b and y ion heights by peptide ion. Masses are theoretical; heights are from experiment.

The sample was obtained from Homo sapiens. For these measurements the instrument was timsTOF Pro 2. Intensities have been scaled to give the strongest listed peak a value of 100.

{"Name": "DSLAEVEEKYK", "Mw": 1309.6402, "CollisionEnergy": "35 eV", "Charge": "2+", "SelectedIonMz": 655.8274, "MZ": [310.176,316.150,387.187,438.271,516.230,567.314,615.298,696.356,744.341,795.425,873.384,924.467,995.504,1001.479,1108.589,1164.542], "relInt": [32,58,44,31,32,33,40,80,30,49,44,100,90,20,33,17], "annotation": ["y(2)","b(3)","b(4)","y(3)","b(5)","y(4)","b(6)","y(5)","b(7)","y(6)","b(8)","y(7)","y(8)","b(9)","y(9)","b(10)"]}

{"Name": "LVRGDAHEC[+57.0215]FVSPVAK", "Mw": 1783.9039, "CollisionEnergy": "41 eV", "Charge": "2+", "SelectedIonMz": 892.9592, "MZ": [218.150,501.303,541.309,600.372,878.448,907.471,1173.572,1185.547,1284.615], "relInt": [58,100,88,49,44,57,32,45,59], "annotation": ["y(2)","y(5)","b(5)","y(6)","b(8)","y(8)","y(10)","b(10)","b(11)"]}

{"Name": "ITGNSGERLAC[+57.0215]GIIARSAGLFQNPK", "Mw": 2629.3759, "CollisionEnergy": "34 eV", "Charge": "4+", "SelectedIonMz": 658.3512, "MZ": [358.208,386.203,594.828,633.336,651.370,665.333,736.423,816.438,986.549,999.531,1073.065,1137.095,1180.119,1194.116], "relInt": [100,25,95,54,83,74,17,77,80,91,83,61,31,53], "annotation": ["y(3)","b(4)","y(11)^2+","y(5)","y(12)^2+","b(13)^2+","y(14)^2+","y(15)^2+","y(18)^2+","b(20)^2+","b(21)^2+","b(22)^2+","y(22)^2+","b(23)^2+"]}

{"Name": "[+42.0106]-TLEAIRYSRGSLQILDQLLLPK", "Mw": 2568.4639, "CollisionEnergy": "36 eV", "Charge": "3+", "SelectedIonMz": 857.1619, "MZ": [357.250,595.320,711.476,759.407,889.478,994.034,1050.576,1107.118,1163.660,1189.632,1212.187], "relInt": [62,100,71,53,16,58,70,38,42,52,32], "annotation": ["y(3)","b(10)^2+","y(6)","b(13)^2+","b(7)","b(17)^2+","b(18)^2+","b(19)^2+","b(20)^2+","b(10)","b(21)^2+"]}

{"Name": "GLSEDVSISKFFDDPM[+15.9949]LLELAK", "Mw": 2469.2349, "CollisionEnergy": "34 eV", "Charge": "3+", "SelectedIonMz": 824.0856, "MZ": [460.277,465.770,502.214,523.284,573.361,582.301,601.283,654.331,655.835,686.445,688.315,727.865,770.862,791.913,801.399,833.480,835.429,888.431,891.971,930.533,935.487,985.021,1005.990,1016.526,1042.535,1045.560,1107.056,1150.572,1160.587,1162.572,1163.594,1307.655], "relInt": [25,53,38,100,38,59,30,61,51,36,29,51,41,56,33,34,35,31,20,34,57,23,48,46,55,20,43,67,40,36,45,24], "annotation": ["y(4)","y(8)^2+","b(5)","y(9)^2+","y(5)","b(11)^2+","b(6)","y(11)^2+","b(12)^2+","y(6)","b(7)","y(12)^2+","b(14)^2+","y(13)^2+","b(8)","y(7)","y(14)^2+","b(9)","y(15)^2+","y(8)","y(16)^2+","y(17)^2+","b(18)^2+","b(10)","y(18)^2+","y(9)","y(19)^2+","y(20)^2+","y(10)","b(21)^2+","b(11)","y(11)"]}

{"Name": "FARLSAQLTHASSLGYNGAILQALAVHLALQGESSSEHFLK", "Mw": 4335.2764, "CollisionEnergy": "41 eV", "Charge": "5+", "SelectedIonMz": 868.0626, "MZ": [467.735,544.324,598.830,624.796,642.346,673.367,760.399,770.915,774.426,847.431,891.463,926.981,934.463,983.523,988.557,1019.042,1030.040,1083.071,1120.527,1125.616,1139.613,1196.155,1248.585], "relInt": [100,45,87,52,63,53,37,66,63,47,47,75,47,73,63,77,67,64,33,47,55,40,35], "annotation": ["y(8)^2+","y(4)","b(11)^2+","y(11)^2+","b(12)^2+","y(5)","y(6)","b(15)^2+","b(7)","y(7)","y(16)^2+","y(17)^2+","y(8)","y(18)^2+","b(9)","y(19)^2+","b(20)^2+","y(20)^2+","y(10)","b(10)","y(21)^2+","y(22)^2+","y(11)"]}

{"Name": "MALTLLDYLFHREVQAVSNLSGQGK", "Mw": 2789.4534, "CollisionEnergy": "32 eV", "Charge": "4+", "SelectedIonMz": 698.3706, "MZ": [476.246,589.330,703.373,737.897,790.405,935.500,951.501,1001.035,1017.032,1101.572,1187.629], "relInt": [60,79,26,100,89,18,72,59,57,52,65], "annotation": ["y(5)","y(6)","y(7)","b(12)^2+","y(8)","y(17)^2+","b(16)^2+","b(17)^2+","y(18)^2+","b(19)^2+","y(21)^2+"]}

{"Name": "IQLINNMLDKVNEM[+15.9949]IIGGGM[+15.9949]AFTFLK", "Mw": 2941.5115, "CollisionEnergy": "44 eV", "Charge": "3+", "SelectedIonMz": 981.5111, "MZ": [355.234,407.265,468.318,494.252,508.313,579.305,582.361,641.863,696.404,698.884,763.406,827.444,836.923,893.466,930.475,987.497,1044.518,1157.602,1238.108,1270.686,1282.719,1294.650,1351.192,1396.762], "relInt": [57,82,64,70,76,71,39,92,52,84,71,30,48,61,57,47,60,39,80,63,41,62,100,50], "annotation": ["b(3)","y(3)","b(4)","y(9)^2+","y(4)","y(11)^2+","b(5)","b(11)^2+","b(6)","b(12)^2+","b(13)^2+","b(7)","b(14)^2+","b(15)^2+","y(8)","y(9)","y(10)","y(11)","y(22)^2+","y(12)","b(11)","y(23)^2+","y(24)^2+","b(12)"]}